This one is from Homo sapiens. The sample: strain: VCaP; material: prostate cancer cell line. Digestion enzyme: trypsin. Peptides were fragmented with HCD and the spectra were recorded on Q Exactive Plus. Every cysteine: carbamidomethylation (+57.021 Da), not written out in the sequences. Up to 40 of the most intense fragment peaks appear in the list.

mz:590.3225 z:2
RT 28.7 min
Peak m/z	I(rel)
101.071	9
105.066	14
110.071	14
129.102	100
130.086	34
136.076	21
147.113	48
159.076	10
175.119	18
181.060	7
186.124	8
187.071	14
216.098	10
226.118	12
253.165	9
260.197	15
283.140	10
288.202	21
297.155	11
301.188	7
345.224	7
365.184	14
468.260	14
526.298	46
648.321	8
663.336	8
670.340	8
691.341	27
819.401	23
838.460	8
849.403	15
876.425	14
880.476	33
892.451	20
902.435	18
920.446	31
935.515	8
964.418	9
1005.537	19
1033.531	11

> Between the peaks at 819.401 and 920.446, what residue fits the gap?
The two peaks differ by 101.045; this matches threonine (T), residue mass 101.048.

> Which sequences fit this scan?
IREYEQTLK
Conf.: firm

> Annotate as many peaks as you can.
y1-18 at 129.102 | y1 at 147.113 | y1-17 at 130.086 | b7 at 920.446 | b5 at 691.341 | b6 at 819.401 | Y immonium at 136.076 | a7 at 892.451 | a8 at 1005.537 | b7-18 at 902.435 | y2 at 260.197 | b8 at 1033.531 | Q immonium at 101.071 | b2-17 at 253.165

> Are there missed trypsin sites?
Yes: after R2 (1 in all).